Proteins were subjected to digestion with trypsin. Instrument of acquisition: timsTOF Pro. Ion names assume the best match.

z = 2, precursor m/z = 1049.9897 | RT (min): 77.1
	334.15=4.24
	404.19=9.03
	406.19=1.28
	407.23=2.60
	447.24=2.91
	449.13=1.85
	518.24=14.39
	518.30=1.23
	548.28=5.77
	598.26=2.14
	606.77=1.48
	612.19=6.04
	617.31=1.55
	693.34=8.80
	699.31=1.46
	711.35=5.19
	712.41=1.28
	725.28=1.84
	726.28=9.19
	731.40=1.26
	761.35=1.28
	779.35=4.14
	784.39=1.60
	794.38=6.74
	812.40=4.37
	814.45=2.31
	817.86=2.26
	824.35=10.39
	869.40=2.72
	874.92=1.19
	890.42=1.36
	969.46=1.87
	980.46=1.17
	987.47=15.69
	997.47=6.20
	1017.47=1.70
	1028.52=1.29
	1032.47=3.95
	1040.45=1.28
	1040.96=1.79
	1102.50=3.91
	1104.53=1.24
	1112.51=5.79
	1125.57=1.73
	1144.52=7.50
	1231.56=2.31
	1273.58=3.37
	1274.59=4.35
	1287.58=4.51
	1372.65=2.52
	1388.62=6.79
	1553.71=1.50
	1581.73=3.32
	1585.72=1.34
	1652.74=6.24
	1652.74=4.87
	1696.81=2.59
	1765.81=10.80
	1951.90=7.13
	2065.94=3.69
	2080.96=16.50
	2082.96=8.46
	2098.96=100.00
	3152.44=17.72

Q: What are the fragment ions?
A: 404.19 y3; 518.24 y4; 617.31 y5; 890.42 y7; 987.47 y8; 1102.50 y9; 1287.58 y11; 1388.62 y12; 1652.74 y14; 1765.81 y15; 1951.90 y16; 334.15 b2; 447.24 b3; 548.28 b4; 711.35 b5; 812.40 b6; 997.47 b8; 1112.51 b9; 1581.73 b13; 606.77 y10-H2O++; 817.86 y14-H2O++; 693.34 b5-H2O; 794.38 b6-H2O; 980.46 b8-NH3; 2098.96 parent

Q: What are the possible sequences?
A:
1) FWLTYTGQDPC[Carbamidomethyl]LVNPC[Carbamidomethyl]K (99%)